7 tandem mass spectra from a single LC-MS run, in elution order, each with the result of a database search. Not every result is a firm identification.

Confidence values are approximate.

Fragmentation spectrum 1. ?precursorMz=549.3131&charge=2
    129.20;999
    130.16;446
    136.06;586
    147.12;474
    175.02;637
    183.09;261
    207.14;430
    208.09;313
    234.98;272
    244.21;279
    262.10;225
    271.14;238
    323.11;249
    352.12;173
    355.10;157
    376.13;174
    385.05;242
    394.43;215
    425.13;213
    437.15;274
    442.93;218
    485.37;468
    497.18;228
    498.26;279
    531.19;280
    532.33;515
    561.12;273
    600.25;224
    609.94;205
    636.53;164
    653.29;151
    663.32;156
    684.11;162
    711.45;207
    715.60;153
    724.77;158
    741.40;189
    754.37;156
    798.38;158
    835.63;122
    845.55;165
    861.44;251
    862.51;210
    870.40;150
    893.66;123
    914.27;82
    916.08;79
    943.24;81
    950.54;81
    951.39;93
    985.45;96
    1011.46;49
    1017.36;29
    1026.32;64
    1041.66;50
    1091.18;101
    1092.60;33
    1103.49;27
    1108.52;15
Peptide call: no confident match
Observed mass: 1096.612 Da

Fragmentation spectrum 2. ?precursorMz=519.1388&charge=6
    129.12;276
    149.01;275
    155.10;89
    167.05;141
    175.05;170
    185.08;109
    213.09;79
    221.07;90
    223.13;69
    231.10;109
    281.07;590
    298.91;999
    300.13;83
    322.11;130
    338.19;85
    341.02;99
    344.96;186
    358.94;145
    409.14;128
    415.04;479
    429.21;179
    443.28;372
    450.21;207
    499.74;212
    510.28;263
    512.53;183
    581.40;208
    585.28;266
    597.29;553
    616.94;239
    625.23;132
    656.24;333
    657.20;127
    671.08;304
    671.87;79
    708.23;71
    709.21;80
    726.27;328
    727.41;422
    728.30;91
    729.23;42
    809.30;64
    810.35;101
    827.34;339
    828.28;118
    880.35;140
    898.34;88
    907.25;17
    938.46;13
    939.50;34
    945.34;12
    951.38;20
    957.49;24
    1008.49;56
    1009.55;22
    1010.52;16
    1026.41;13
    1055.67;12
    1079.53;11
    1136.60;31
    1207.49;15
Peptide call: unknown
Observed mass: 3108.789 Da

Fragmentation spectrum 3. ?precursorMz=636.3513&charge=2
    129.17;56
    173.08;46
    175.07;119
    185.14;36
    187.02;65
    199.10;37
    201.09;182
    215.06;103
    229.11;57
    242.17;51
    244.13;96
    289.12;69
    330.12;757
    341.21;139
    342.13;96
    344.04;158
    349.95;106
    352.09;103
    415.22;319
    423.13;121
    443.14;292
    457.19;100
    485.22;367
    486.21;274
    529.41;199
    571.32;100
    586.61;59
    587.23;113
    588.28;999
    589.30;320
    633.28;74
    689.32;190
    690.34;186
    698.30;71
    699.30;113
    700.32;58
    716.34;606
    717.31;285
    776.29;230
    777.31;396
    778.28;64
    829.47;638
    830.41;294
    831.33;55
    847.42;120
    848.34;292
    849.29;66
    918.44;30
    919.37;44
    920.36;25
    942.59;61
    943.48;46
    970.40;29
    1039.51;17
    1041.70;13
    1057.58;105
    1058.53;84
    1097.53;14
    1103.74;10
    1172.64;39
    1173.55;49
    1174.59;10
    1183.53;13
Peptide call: TEVIEINVQAR, 0.35; TEVIIENVQAR, 0.20; KSLQDEVIPSR, 0.05; something unlisted, 0.40
Observed mass: 1270.688 Da
Fragment matches (top candidate): 175.07 [y1+]; 587.23 [y5+]; 829.47 [y7+]; 942.59 [y8+]; 330.12 [b3+]; 443.14 [b4+]; 1097.53 [b10+]; 229.11 [y2-NH3+]; 415.22 [y7++ or a4+]; 830.41 [y7+ isotope]; 943.48 [y8+ isotope]

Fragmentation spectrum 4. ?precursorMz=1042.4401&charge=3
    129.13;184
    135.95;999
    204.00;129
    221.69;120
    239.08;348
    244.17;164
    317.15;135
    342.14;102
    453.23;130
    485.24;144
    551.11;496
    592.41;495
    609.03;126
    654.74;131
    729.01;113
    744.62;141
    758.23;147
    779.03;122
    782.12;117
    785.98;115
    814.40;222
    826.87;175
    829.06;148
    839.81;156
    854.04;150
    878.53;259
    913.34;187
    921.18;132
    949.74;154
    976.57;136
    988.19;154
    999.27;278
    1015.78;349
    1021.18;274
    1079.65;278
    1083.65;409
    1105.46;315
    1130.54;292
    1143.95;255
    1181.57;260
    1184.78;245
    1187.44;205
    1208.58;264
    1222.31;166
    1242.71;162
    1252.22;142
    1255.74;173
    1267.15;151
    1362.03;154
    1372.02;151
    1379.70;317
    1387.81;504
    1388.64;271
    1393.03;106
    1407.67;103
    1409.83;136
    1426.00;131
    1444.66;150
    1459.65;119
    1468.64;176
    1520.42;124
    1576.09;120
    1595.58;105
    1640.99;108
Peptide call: FPAGGQAGAGPSQGAGGGSDGSHFTEEEDDLYG, 0.60; something unlisted, 0.40
Observed mass: 3124.298 Da
Fragment matches: 239.08 [y2+]; 1184.78 [y24++]; 592.41 [b14++]; 1143.95 [b26++]; 1387.81 [b30++]; 1595.58 [y14-H2O+]; 1407.67 [b18-H2O+]; 814.40 [b10+ or b20++]; 135.95 [imm Y]

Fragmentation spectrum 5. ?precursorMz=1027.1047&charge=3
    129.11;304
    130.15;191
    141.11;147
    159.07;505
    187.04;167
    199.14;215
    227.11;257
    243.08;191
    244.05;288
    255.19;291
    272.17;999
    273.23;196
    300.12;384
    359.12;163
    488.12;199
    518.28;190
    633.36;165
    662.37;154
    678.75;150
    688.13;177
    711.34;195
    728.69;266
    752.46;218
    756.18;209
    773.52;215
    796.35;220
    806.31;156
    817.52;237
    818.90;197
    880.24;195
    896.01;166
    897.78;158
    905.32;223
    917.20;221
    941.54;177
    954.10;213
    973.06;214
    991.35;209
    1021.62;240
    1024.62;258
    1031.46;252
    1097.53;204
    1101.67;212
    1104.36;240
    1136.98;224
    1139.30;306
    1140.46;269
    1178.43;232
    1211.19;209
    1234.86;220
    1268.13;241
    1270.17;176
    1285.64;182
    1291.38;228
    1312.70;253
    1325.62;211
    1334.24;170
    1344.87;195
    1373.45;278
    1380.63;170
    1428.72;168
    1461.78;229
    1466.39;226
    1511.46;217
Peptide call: WIMDTDVFNEWMNEEDYEVDENKK, 0.90
Formula: C135H191N31O48S2; Cleavages seen: 7 of 23; Observed mass: 3078.292 Da
Fragment matches: 518.28 [y4+]; 633.36 [y5+]; 1024.62 [y8+]; 1139.30 [y9+]; 1511.46 [y12+]; 756.18 [y12++]; 773.52 [y18+++]; 300.12 [b2+]; 129.11 [y1-H2O+]; 1104.36 [b9-H2O+]; 272.17 [a2+]; 159.07 [imm W]; 1140.46 [y9+ isotope]

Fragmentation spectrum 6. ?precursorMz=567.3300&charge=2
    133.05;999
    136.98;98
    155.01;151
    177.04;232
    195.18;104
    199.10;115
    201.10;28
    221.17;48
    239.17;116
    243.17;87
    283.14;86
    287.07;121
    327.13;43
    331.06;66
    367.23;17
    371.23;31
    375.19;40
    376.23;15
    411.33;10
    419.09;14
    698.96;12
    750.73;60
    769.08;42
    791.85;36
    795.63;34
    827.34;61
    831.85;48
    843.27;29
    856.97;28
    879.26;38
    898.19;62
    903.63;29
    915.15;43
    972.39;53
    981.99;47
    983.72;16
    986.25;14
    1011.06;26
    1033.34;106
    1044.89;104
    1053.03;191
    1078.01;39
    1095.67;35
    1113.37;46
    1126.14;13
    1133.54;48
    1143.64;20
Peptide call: none found
Observed mass: 1132.645 Da

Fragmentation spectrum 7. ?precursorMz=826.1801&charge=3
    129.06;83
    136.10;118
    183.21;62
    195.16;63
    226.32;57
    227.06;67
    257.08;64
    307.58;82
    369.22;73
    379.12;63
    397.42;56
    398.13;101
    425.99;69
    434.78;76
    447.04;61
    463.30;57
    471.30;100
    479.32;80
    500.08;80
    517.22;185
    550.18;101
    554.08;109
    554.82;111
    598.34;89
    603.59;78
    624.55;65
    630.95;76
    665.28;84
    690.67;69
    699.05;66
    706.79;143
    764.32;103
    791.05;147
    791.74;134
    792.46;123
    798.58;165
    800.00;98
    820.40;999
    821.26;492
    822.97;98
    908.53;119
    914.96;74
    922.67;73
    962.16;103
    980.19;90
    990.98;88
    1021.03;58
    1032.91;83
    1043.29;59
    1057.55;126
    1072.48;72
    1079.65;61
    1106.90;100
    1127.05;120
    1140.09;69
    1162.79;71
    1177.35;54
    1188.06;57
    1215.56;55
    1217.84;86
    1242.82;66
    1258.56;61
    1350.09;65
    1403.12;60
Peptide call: unassigned
Observed mass: 2475.518 Da

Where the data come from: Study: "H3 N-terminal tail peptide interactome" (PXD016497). The sample was prepared from Xenopus laevis. Recorded for this sample: material: egg extract; extract: biotinylated H3.3 N-terminal tail peptide pull-down, streptavidin beads. Proteolysis was carried out with trypsin. The instrument was Orbitrap Fusion, and the fragmentation method was HCD. MS2 resolution: low (0.5 m/z tolerance).